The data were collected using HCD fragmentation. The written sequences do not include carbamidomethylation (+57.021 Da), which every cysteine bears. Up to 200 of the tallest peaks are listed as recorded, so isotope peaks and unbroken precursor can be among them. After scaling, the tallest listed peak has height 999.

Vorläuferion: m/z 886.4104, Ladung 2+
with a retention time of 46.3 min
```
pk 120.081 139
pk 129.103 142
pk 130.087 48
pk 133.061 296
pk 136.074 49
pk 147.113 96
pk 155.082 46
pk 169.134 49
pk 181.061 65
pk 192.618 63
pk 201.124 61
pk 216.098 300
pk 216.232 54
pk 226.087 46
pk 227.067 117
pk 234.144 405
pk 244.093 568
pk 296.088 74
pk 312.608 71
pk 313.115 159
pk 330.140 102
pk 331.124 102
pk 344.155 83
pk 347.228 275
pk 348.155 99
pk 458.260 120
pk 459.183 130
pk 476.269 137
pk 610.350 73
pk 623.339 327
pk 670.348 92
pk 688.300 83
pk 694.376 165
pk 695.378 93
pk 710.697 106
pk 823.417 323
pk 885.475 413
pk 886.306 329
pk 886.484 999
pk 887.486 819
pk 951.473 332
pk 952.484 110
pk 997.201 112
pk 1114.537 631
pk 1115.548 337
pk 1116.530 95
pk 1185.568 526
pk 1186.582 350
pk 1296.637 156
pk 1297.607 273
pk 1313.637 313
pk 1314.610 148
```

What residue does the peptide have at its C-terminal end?
Lysine (K)

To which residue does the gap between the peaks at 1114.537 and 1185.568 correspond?
gap=71.031; residue=alanine (A); residue mass=71.037

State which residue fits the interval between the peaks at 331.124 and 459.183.
The gap amounts to 128.059; the matching residue is glutamine (Q) at residue mass 128.059.

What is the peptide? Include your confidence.
[+42.0106]-SNSQQAYQEAFEISK 0.99

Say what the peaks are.
147.11 y1; 234.14 y2; 347.23 y3; 476.27 y4; 623.34 y5; 694.38 y6; 823.42 y7; 951.47 y8; 1114.54 y9; 1185.57 y10; 1313.64 y11; 244.09 b2; 331.12 b3; 459.18 b4; 129.10 y1-H2O; 130.09 y1-NH3; 458.26 y4-H2O; 227.07 b2-NH3; 313.12 b3-H2O; 216.10 a2; 201.12 int. IS; 330.14 int. NSQ; 344.16 int. SQQ; 348.16 int. EAF; 120.08 imm(F); 136.07 imm(Y); 695.38 y6 iso1; 952.48 y8 iso1; 1115.55 y9 iso1; 1186.58 y10 iso1

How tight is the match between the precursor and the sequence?
A theoretical m/z of 886.4103 puts the error at +0.1 ppm.